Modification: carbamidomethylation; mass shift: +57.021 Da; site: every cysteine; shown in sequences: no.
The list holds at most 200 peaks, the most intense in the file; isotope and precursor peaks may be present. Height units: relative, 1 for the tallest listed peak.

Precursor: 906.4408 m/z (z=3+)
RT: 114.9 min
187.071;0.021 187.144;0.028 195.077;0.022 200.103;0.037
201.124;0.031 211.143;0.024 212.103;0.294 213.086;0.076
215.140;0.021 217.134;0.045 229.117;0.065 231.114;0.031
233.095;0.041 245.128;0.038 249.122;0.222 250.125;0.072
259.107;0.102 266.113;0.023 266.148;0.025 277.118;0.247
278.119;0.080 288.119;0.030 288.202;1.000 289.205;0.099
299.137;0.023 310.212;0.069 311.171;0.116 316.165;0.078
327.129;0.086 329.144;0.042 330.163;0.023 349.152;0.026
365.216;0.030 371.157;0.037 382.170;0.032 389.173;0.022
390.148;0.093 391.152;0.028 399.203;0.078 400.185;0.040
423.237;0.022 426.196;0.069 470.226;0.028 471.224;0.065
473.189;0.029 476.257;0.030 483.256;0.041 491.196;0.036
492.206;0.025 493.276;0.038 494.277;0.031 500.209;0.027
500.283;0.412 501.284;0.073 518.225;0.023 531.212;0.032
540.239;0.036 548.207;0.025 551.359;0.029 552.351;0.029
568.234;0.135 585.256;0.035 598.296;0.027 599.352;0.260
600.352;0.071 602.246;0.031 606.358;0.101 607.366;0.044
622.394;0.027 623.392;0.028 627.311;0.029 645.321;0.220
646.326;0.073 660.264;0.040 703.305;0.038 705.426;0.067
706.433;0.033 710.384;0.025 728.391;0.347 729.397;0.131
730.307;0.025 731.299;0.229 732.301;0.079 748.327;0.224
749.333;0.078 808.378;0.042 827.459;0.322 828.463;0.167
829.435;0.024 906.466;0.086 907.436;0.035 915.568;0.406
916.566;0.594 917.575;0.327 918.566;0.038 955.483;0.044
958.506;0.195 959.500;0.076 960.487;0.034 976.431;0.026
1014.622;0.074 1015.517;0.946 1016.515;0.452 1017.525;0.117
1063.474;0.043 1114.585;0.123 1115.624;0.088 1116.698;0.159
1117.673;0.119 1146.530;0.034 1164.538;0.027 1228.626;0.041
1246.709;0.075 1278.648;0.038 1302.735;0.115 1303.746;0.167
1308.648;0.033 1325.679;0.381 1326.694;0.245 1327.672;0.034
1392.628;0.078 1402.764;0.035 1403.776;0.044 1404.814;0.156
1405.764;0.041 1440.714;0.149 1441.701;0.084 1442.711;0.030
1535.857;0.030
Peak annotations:
  288.20 y(2) +IR
  500.28 y(4) +PD
  599.35 y(5) +V
  728.39 y(6) +E
  827.46 y(7) +V
  958.51 y(8) +M
  1015.52 y(9) +G
  1114.59 y(10) +V
  1228.63 y(11) +N
  1325.68 y(12) +P
  1440.71 y(13) +D
  200.10 b(3) +AGA
  329.14 b(4) +E
  400.19 b(5) +A
  471.22 b(6) +A
  585.26 b(7) +N
  748.33 b(8) +Y
  1063.47 b(11) +PFA
  1164.54 b(12) +T
  1392.63 b(14) +ID
  483.26 y(4)-NH3
  710.38 y(6)-H2O
  1308.65 y(12)-NH3
  382.17 b(5)-H2O
  568.23 b(7)-NH3
  730.31 b(8)-H2O
  731.30 b(8)-NH3
  1146.53 b(12)-H2O
  187.14 int. TI-CO
  201.12 int. ID-CO
  212.10 int. PN
  213.09 int. DP
  215.14 int. TI
  217.13 int. PF-CO
  229.12 int. ID
  231.11 int. MV
  245.13 int. PF
  311.17 int. PNV
  316.17 int. PFA
  327.13 int. DPN
  330.16 int. TID
  349.15 int. ANY
  426.20 int. DPNV
  598.30 int. PNVGMV
  645.32 int. PFATID
  289.21 y(2) M+1
  501.28 y(4) M+1
  600.35 y(5) M+1
  646.33 int. PFATID M+1
  729.40 y(6) M+1
  732.30 b(8)-NH3 M+1
  749.33 b(8) M+1
  828.46 y(7) M+1
  1016.52 y(9) M+1
  1017.53 y(9) M+2
  1326.69 y(12) M+1
Leading candidate: AGAEAANYPFATIDPNVGMVEVPDIR
How sure: 90%
Chemical formula: C120H185N31O39S; Bonds covered: 19 of 25; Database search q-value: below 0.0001; Source protein: Ribosome-binding ATPase YchF (ychF, Q8DWN6)

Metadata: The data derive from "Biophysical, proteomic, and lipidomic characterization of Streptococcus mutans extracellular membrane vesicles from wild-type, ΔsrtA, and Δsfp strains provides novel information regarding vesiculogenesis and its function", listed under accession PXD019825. The biological material was derived from Streptococcus mutans serotype C. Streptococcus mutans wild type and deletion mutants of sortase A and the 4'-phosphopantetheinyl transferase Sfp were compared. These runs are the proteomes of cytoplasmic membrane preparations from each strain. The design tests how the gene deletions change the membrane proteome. Sample details: material: cytoplasmic membrane; medium: Terleckyj defined medium; genotype: srtA deletion. Proteins were proteolysed with trypsin. Source instrument: Q Exactive HF.